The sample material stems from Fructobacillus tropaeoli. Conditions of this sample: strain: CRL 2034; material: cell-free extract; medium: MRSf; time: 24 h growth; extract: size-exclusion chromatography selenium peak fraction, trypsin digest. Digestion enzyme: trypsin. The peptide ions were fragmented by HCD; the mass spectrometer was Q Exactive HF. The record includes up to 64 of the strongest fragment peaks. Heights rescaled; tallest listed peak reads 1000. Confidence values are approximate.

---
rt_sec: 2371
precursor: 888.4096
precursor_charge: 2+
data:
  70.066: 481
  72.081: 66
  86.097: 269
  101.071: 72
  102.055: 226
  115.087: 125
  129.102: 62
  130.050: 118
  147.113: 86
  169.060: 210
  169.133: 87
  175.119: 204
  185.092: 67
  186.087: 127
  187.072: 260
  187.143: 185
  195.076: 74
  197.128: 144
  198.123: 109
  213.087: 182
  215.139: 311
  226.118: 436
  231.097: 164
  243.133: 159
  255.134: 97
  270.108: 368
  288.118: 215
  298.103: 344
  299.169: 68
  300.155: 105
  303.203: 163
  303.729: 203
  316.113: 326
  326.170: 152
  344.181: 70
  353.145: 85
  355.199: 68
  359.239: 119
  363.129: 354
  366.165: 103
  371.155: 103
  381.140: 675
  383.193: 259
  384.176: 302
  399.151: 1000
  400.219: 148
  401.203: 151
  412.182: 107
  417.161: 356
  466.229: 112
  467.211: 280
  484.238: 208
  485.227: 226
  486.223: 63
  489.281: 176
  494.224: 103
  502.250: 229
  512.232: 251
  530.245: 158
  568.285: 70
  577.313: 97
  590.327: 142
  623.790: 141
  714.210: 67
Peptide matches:
* EGETLPQGEEEAM[+15.9949]ALR	highly likely, 90%
PTMs: oxidation on M13 | Chemical formula: C72H118N20O30S | Calculated mass: 1774.8043 Da | Backbone bonds with an ion: 7 of 15 | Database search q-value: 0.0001 | Protein match: Phenylalanine--tRNA ligase beta subunit (pheT, A0A3F3H4E8) | Taxon: Fructobacillus tropaeoli | Observed mass: 1774.805 Da
Peak annotations: 175.119: y1; 359.239: y3; 577.313: y5; 623.790: y11++; 187.072: b2; 316.113: b3; 417.161: b4; 530.245: b5; 169.060: b2-H2O; 298.103: b3-H2O; 399.151: b4-H2O; 512.232: b5-H2O; 102.055: a1; 288.118: a3; 502.250: a5; 326.170: internal-ETL-H2O; 344.181: internal-ETL; 401.203: internal-GETL; 412.182: internal-PQGE; 70.066: P immonium; 86.097: L/I immonium; 101.071: Q immonium